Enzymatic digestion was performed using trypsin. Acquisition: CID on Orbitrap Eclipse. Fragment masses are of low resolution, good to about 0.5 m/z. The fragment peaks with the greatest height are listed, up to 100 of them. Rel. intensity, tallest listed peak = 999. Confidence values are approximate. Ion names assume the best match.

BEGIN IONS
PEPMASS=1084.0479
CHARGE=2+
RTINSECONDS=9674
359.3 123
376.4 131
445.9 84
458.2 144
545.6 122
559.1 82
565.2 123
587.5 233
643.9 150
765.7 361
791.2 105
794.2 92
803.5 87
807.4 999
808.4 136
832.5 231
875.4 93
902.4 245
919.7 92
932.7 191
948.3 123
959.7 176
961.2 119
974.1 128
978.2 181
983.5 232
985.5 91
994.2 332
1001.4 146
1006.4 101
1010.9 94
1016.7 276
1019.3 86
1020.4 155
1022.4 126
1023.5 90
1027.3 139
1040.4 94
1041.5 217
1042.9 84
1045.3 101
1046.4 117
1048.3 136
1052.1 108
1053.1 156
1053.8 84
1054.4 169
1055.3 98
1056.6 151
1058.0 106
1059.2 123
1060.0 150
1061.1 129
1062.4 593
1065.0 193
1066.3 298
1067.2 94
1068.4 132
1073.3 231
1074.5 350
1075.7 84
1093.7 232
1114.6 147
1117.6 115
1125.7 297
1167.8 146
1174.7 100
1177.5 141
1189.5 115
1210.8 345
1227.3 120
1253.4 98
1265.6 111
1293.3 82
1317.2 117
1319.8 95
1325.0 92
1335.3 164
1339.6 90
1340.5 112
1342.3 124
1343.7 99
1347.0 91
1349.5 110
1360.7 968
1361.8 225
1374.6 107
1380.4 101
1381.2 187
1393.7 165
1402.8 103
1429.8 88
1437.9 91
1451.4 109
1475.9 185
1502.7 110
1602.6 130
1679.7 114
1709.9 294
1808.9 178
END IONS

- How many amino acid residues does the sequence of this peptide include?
  Number of residues: 17.

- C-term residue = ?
  Residue: arginine (R).

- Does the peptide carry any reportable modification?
  Yes. Modification list: a TMT 6/10/11-plex tag on the N-terminus.

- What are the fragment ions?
  587.5 [y5] | 832.5 [y7 +NM] | 1074.5 [y9 +LE] | 1360.7 [y12 +GND] | 1475.9 [y13 +D] | 1709.9 [y15 +SF] | 1808.9 [y16 +V] | 359.3 [b1 +[TMT6plex]-E] | 458.2 [b2 +V] | 807.4 [b5 +SFD] | 1093.7 [b8 +GND] | 1679.7 [b13] | 1056.6 [y9-18] | 1189.5 [y10 or b9-17] | 808.4 [b5 iso1] | 1075.7 [y9 iso1] | 1361.8 [y12 iso1]

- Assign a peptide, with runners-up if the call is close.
  [TMT6plex]-EVSFDGNDLENMVLSLR
Certainty: 99%
Other contenders: n/a

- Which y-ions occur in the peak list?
  y5, y7, y9, y12, y13, y15 and y16.

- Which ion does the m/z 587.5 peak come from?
  You are looking at y5 at m/z 587.5, which corresponds to the last 5 residues (VLSLR), charge 1+.

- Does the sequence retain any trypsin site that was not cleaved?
  None were missed.